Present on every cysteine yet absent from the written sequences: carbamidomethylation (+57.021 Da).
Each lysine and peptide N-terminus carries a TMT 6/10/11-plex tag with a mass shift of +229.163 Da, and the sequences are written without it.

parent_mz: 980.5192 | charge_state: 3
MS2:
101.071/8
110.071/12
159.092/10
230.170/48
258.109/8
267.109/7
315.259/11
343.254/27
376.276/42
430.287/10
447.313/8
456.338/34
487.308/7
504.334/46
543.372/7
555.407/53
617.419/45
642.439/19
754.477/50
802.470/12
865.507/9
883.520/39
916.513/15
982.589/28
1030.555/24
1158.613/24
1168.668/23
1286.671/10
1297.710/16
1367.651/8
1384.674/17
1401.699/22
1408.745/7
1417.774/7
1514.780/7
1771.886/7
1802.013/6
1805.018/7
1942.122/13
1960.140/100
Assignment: ILVSCNNQQDLQEWVEHLQK
Confidence in the match: 0.99
Formula: C123[13C]8H209N33[15N]2O39S
Theoretical neutral mass: 2938.5377 Da
Error: -0.6 ppm
Bonds covered: 19 of 19
Taxon: Homo sapiens
Neutral mass: 2938.536 Da
Peaks accounted for: y1 376.276; y2 504.334; y3 617.419; y4 754.477; y5 883.520; y6 982.589; y7 1168.668; y8 1297.710; b1 343.254; b2 456.338; b3 555.407; b4 642.439; b5 802.470; b6 916.513; b7 1030.555; b8 1158.613; b9 1286.671; b10 1401.699; b11 1514.780; b13 1771.886; y2-NH3 487.308; y5-H2O 865.507; y9-NH3 1408.745; b10-NH3 1384.674; a1 315.259; int. QE 258.109; int. EH 267.109; Imm-Q 101.071; Imm-H 110.071; Imm-W 159.092; intact tag 230.170

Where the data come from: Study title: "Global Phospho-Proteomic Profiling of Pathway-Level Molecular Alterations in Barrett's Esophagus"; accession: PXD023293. Origin (species): Homo sapiens. Protein cleavage by trypsin. MS/MS acquired on Q Exactive HF-X. Processing: isotope clusters collapsed and converted to charge 1; other peaks left as measured.